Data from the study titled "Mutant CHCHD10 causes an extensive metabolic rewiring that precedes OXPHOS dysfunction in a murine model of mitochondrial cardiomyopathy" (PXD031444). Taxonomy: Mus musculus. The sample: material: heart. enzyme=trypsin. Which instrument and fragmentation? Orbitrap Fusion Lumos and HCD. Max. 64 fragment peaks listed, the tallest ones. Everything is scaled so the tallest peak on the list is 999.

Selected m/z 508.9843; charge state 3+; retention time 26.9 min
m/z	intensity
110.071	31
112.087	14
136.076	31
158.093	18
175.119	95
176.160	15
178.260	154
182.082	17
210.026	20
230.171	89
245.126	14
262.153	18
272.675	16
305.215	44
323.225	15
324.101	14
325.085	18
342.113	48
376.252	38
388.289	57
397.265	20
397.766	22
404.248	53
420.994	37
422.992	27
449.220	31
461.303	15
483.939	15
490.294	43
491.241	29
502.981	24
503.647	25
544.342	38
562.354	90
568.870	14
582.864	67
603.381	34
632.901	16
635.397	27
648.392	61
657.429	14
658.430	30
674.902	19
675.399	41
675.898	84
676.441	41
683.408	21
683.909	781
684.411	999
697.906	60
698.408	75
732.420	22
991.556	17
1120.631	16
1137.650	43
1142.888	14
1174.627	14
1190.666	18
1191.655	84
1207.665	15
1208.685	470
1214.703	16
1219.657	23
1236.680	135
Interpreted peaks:
175.119	y1
262.153	y2
397.265	y4²⁺
376.252	b1
490.294	b2
603.381	b3
732.420	b4
582.864	b5²⁺
158.093	y1-NH3
245.126	y2-NH3
502.981	precursor-H2O³⁺
112.087	immonium R-NH3
305.215	tag ion
Rank 1: [TMTpro]-ANLEK[TMTpro]VSR
Estimated probability: 90%
Formula: C54[13C]14H119N15[15N]4O19
Monoisotopic mass: 1523.9281 Da
Backbone bonds with an ion: 7 of 7
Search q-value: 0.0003
Organism: Mus musculus
Precursor neutral mass: 1523.931 Da